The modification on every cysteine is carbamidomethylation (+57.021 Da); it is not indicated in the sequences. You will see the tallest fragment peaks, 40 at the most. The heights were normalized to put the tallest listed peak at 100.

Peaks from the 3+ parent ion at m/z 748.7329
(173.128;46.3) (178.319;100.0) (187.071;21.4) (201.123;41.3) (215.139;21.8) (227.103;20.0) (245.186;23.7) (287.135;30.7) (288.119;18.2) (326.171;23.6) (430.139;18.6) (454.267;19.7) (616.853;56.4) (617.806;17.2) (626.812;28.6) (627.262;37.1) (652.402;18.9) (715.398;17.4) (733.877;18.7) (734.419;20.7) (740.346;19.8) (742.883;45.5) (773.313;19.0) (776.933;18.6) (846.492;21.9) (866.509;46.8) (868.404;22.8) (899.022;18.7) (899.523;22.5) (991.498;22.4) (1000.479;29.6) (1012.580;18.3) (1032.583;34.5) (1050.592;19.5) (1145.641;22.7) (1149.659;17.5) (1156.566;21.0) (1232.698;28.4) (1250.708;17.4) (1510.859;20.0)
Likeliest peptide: ADTCPEVKVVGLEGSDKLTIL
Assignment confidence: 0.90
Precursor mass error: +2.2 ppm; Intensity explained: 32%; Backbone bonds with an ion: 9 of 20; Protein: Ficolin-1 (FCN1, O00602); Taxon: Homo sapiens; Neutral mass: 2243.177 Da; Cleavage: one end was not made by the enzyme; Residues the ladder does not order: A1-D2, P5-V7, K8-V9, L12-E13, G14-T19
Fragment annotation: {"b2": 187.071, "y2": 245.186, "b3": 288.119, "int(PEV)": 326.171, "b4-H2O": 430.139, "int(PEVK)": 454.267, "b12-NH3(2+)": 626.812, "int(PEVKVV)": 652.402, "b7": 773.313, "y8": 846.492, "y17(2+)": 899.022, "y17(2+) 13C": 899.523, "b19-H2O(2+)": 991.498, "b9": 1000.479, "y11": 1145.641, "b11": 1156.566}

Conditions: The sample was obtained from Homo sapiens. The sample was digested using chymotrypsin. Which fragmentation method? HCD.